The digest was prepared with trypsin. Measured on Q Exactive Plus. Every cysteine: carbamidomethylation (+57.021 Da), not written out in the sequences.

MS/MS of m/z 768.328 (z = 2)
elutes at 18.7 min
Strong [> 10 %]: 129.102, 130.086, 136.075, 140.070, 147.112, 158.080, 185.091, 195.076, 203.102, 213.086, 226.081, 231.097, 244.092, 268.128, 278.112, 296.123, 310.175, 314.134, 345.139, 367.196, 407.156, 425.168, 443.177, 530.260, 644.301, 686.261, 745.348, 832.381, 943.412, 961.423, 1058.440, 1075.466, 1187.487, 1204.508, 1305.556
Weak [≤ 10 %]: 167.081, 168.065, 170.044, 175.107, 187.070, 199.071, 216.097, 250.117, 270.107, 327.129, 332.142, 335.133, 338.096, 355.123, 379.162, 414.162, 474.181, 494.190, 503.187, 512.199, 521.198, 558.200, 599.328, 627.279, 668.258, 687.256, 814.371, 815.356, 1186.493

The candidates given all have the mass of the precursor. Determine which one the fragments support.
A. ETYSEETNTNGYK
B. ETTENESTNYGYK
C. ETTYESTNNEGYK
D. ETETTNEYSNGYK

Answer: B

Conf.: 99%
Identified fragments: y(1)-H2O = 129.102, y(1)-NH3 = 130.086, immonium Y = 136.075, y(1) = 147.112, a(2) = 203.102, b(2)-H2O = 213.086, internal-TN = 216.097, internal-EN-H2O = 226.081, b(2) = 231.097, internal-EN = 244.092, internal-NY-CO = 250.117, internal-NY = 278.112, y(2) = 310.175, b(3)-H2O = 314.134, internal-TEN-H2O = 327.129, b(3) = 332.142, internal-NYG = 335.133, internal-TEN = 345.139, y(3) = 367.196, internal-TNY = 379.162, b(4)-H2O = 443.177, internal-TENE = 474.181, y(4) = 530.260, b(5)-NH3 = 558.200, y(5)-NH3 = 627.279, y(5) = 644.301, b(6)-H2O = 686.261, y(6) = 745.348, y(7)-H2O = 814.371, y(7)-NH3 = 815.356, y(7) = 832.381, y(8)-H2O = 943.412, y(8) = 961.423, y(9)-NH3 = 1058.440, y(9) = 1075.466, y(10)-H2O = 1186.493, y(10)-NH3 = 1187.487, y(10) = 1204.508, y(11) = 1305.556